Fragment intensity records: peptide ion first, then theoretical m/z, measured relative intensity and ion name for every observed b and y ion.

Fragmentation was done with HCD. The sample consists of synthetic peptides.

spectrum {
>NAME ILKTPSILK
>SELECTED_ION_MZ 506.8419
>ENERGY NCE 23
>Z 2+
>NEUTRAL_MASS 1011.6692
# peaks
147.113 | 13 "y1"
227.175 | 35 "b2"
260.197 | 6 "y2"
355.270 | 5 "b3"
377.247 | 1 "b7 2+"
393.758 | 75 "y7 2+"
433.789 | 1 "b8 2+"
450.300 | 45 "y8 2+"
456.318 | 9 "b4"
460.313 | 1 "y4"
557.366 | 23 "y5"
640.403 | 5 "b6"
658.413 | 52 "y6"
753.487 | 6 "b7"
786.508 | 100 "y7"
866.571 | 8 "b8"
899.592 | 12 "y8"
}

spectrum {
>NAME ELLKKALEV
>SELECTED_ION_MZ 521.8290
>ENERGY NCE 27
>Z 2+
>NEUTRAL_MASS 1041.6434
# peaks
118.086 | 26 "y1"
243.134 | 96 "b2"
247.129 | 21 "y2"
342.226 | 7 "b6 2+"
356.218 | 14 "b3"
360.213 | 8 "y3"
398.768 | 6 "b7 2+"
400.766 | 47 "y7 2+"
457.308 | 51 "y8 2+"
463.289 | 88 "b8 2+"
559.345 | 43 "y5"
612.408 | 12 "b5"
683.445 | 72 "b6"
687.440 | 75 "y6"
796.529 | 44 "b7"
800.524 | 100 "y7"
925.572 | 19 "b8"
}

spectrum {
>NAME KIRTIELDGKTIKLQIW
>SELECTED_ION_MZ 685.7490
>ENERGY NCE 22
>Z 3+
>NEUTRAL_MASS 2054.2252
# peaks
205.097 | 100 "y1"
318.181 | 36 "y2"
371.235 | 5 "b6 2+"
427.777 | 14 "b7 2+"
485.290 | 20 "b8 2+"
543.837 | 79 "y9 2+"
577.848 | 53 "b10 2+"
601.351 | 6 "y10 2+"
628.372 | 16 "b11 2+"
684.914 | 15 "b12 2+"
687.419 | 10 "y5"
741.462 | 17 "b6"
748.962 | 8 "b13 2+"
805.504 | 14 "b14 2+"
869.533 | 39 "b15 2+"
901.551 | 25 "y7"
926.075 | 37 "b16 2+"
969.573 | 42 "b8"
}